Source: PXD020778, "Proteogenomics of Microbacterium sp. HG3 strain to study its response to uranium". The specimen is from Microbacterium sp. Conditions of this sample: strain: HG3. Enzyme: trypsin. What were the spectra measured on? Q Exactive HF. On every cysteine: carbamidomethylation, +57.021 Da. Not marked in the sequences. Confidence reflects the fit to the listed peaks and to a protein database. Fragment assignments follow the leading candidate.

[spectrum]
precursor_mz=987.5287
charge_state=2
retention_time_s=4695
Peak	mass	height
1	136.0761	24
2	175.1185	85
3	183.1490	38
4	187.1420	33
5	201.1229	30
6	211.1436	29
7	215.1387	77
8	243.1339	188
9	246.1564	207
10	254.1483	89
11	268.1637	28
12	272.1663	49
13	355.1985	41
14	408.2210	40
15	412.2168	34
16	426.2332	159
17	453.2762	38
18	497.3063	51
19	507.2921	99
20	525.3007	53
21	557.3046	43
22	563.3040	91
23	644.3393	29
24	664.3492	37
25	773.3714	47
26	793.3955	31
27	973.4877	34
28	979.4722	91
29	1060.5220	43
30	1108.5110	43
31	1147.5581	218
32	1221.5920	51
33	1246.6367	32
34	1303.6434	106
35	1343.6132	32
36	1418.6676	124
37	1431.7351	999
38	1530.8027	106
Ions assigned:
- 175.1185: y1 +R
- 563.3040: y5
- 664.3492: y6 +T
- 793.3955: y7 +E
- 979.4722: y8 +W
- 1108.5110: y9 +E
- 1221.5920: y10 +L
- 1431.7351: y12 +PI
- 1530.8027: y13 +V
- 268.1637: b3-H2O
- 426.2332: b5-H2O
- 525.3007: b6-H2O
- 183.1490: PI-CO internal
- 187.1420: TI-CO internal
- 201.1229: TV internal
- 211.1436: PI internal
- 215.1387: TI internal
- 243.1339: LE internal
- 355.1985: GTVP internal
First choice: ATIGTVPILEWETPGHPR 99%
Monoisotopic mass: 1973.0371 Da
Error: +2.9 ppm
Precursor neutral mass: 1973.043 Da
Residues the ladder does not order: A1-T5, P7-I8, P14-P17